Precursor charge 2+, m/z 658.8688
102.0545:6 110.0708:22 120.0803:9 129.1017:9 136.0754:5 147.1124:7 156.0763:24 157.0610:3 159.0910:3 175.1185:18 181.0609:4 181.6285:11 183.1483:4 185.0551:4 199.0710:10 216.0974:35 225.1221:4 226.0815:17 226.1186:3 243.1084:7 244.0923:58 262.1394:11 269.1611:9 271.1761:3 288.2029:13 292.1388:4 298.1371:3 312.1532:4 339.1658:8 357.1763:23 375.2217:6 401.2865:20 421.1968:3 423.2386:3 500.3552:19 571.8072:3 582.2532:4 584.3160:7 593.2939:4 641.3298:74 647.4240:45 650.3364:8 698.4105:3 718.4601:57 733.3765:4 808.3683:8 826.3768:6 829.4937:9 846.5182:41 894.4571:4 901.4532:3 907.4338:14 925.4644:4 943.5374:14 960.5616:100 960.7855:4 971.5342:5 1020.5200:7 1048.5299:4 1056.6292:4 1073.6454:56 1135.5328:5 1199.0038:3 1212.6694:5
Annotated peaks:
m/z 102.05: imm(E)
m/z 120.08: imm(F)
m/z 175.12: y1
m/z 216.10: a2
m/z 226.08: b2-H2O
m/z 243.11: NQ internal
m/z 244.09: b2
m/z 271.18: y2-NH3
m/z 288.20: y2
m/z 339.17: b3-H2O
m/z 357.18: b3
m/z 401.29: y3
m/z 500.36: y4
m/z 582.25: b5-NH3
m/z 647.42: y5
m/z 718.46: y6
m/z 829.49: y7-NH3
m/z 846.52: y7
m/z 943.54: y8-NH3
m/z 960.56: y8
m/z 1073.65: y9
Ranking: {"NELNQAFVILR": "almost certain, 99%"}
Calculated monoisotopic mass: 1315.7248 Da | Error: -1.4 ppm | Intensity explained: 63% | Backbone bonds with an ion: 9 of 10 | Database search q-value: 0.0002 | Neutral mass: 1315.723 Da

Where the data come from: The sample was sourced from Arabidopsis thaliana. Conditions of this sample: genotype: DCS3 overexpression (HA tag); treatment: immunoprecipitation bait DCS3 (HA tag). Proteolytic enzyme: trypsin. The measurements used Orbitrap Fusion as the mass spectrometer and HCD for fragmentation.